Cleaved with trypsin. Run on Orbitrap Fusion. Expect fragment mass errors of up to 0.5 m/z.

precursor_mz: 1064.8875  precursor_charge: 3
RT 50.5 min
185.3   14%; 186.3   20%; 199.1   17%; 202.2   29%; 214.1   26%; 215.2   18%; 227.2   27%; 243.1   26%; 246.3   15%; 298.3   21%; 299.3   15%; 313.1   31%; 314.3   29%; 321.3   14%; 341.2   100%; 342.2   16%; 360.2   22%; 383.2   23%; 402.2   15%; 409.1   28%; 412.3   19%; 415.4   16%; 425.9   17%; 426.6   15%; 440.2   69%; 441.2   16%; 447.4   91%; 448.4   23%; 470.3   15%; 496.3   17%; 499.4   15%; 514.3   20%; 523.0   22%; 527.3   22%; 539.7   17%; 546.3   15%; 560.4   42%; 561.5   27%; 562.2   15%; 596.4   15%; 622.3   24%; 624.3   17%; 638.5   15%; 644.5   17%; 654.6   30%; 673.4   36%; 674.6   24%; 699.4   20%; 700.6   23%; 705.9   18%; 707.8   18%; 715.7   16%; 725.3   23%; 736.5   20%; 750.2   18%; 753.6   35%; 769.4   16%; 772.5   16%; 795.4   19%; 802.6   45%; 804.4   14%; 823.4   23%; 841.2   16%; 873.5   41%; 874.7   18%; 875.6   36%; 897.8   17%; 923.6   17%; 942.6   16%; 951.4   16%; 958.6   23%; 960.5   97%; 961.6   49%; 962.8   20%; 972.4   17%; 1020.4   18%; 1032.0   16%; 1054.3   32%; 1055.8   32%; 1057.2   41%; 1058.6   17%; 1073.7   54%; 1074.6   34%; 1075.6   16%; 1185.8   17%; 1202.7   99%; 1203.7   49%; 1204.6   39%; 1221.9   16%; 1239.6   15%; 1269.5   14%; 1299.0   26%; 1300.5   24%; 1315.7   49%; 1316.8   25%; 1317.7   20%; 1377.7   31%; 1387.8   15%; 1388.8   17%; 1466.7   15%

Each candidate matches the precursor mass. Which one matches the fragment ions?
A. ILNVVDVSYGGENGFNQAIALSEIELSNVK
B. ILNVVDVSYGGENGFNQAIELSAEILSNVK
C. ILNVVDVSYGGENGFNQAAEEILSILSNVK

Choice B (ILNVVDVSYGGENGFNQAIELSAEILSNVK).

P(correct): 99%
Labelled peaks: 227.2 is b2, 246.3 is y2, 341.2 is b3, 360.2 is y3, 440.2 is b4, 441.2 is b4 M+1, 447.4 is y4, 448.4 is y4 M+1, 560.4 is y5, 673.4 is y6, 753.6 is b7, 802.6 is y7, 873.5 is y8, 874.7 is y8 M+1, 942.6 is y9-H2O, 960.5 is y9, 961.6 is y9 M+1, 1073.7 is y10, 1074.6 is y10 M+1, 1202.7 is y11, 1203.7 is y11 M+1, 1315.7 is y12, 1316.8 is y12 M+1